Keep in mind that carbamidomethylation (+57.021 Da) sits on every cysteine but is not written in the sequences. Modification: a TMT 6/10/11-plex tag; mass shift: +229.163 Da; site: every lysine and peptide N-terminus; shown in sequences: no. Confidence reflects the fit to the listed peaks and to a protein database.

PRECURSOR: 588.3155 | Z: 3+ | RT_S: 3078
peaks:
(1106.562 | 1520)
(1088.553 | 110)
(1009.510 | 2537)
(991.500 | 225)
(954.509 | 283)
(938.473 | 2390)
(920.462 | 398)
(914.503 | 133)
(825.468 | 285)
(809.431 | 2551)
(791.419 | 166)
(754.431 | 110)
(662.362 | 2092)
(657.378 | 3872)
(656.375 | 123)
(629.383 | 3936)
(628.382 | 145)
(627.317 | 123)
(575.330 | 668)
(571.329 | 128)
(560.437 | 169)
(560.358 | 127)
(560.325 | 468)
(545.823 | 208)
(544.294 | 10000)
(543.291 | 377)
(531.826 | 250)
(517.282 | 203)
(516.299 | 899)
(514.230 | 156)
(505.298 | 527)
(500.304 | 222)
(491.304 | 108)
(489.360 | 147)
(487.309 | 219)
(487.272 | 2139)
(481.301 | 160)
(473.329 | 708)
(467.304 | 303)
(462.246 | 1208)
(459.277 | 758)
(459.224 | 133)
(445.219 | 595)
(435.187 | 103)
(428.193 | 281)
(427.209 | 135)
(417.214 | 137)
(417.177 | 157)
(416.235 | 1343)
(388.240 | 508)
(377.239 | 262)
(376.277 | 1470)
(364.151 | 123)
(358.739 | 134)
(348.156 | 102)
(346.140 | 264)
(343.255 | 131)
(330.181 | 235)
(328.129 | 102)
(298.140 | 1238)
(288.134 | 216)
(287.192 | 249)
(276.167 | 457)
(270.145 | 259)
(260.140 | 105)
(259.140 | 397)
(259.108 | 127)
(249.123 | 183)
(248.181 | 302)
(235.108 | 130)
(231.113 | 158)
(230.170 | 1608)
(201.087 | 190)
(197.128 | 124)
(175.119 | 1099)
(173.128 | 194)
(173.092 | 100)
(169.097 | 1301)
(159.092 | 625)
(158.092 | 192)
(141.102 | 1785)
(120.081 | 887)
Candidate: GEAGIPAEFSIWTR
Match confidence: 99%
Alternative assignments: none close
Modified residues: only the fixed ones
Molecular formula: C78[13C]4H124N19[15N]O23
Precursor mass error: -0.3 ppm
Explained intensity: 84%
From protein: Filamin B (Flnb, A0A0G2JXT8)
Neutral mass: 1761.925 Da
Stretches of unproven order: none
Fragment ions:
175.119 → y1 +R
276.167 → y2 +T
462.246 → y3 +W
575.330 → y4 +I
662.362 → y5 +S
809.431 → y6 +F
938.473 → y7 +E
1009.510 → y8 +A
1106.562 → y9 +P
287.192 → b1 +G
416.235 → b2 +E
487.272 → b3 +A
544.294 → b4 +G
657.378 → b5 +I
754.431 → b6 +P
825.468 → b7 +A
954.509 → b8 +E
158.092 → y1-NH3
259.140 → y2-NH3
445.219 → y3-NH3
791.419 → y6-H2O
920.462 → y7-H2O
991.500 → y8-H2O
1088.553 → y9-H2O
388.240 → a2
459.277 → a3
516.299 → a4
629.383 → a5
141.102 → internal-PA-CO
169.097 → internal-PA
173.092 → internal-EA-CO
201.087 → internal-EA
235.108 → internal-FS
260.140 → internal-WT-CO
288.134 → internal-WT
298.140 → internal-PAE
346.140 → internal-EFS-H2O
348.156 → internal-AEF
364.151 → internal-EFS
435.187 → internal-AEFS
120.081 → imm. F
159.092 → imm. W
230.170 → tag ion

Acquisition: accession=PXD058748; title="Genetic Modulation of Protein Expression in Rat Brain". The analysed material came from Rattus norvegicus. Sample details: material: whole brain. The digestion used trypsin. MS/MS on Orbitrap Fusion, fragmentation by HCD.